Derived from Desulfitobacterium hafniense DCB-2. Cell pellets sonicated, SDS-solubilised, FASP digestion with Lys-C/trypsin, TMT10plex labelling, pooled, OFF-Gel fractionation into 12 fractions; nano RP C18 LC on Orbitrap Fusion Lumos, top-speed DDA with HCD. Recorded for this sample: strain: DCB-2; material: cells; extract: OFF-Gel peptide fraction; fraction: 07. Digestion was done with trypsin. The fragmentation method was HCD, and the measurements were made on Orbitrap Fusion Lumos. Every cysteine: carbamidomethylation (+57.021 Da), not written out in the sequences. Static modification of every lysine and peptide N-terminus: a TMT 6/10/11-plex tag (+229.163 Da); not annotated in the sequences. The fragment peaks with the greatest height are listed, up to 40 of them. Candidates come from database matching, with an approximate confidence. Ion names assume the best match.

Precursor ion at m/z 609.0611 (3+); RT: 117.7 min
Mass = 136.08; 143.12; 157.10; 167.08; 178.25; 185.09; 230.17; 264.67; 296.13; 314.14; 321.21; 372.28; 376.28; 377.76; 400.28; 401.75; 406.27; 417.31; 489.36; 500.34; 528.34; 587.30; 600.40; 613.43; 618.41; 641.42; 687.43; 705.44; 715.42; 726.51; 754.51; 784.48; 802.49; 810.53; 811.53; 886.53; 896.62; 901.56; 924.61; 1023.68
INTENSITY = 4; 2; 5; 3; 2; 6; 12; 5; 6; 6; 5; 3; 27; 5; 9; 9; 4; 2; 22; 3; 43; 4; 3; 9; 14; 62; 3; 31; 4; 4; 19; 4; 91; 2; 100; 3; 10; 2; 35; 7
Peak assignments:
* 157.10 = int. PS-CO
* 167.08 = int. PS-H2O
* 185.09 = int. PS
* 230.17 = tag ion
* 296.13 = int. PSE-H2O
* 314.14 = int. PSE
* 372.28 = a2
* 376.28 = y1
* 400.28 = b2
* 401.75 = y5++
* 489.36 = y2
* 500.34 = a3
* 528.34 = b3
* 600.40 = y3-H2O
* 613.43 = a4
* 618.41 = y3
* 641.42 = b4
* 687.43 = y4-H2O
* 705.44 = y4
* 726.51 = a5
* 754.51 = b5
* 784.48 = y5-H2O
* 802.49 = y5
* 811.53 = b6
* 896.62 = a7
* 901.56 = y6
* 924.61 = b7
* 1023.68 = b8
Assignment: GIQLIGLVPSELK (prob. 99%)
PTMs: only the fixed ones
Monoisotopic mass: 1824.1490 Da
Mass error: +6.8 ppm
Intensity explained: 93%
Bond coverage: 11 of 12
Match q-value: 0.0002
Protein's organism: Desulfitobacterium hafniense
Order taken from the database: G1-I2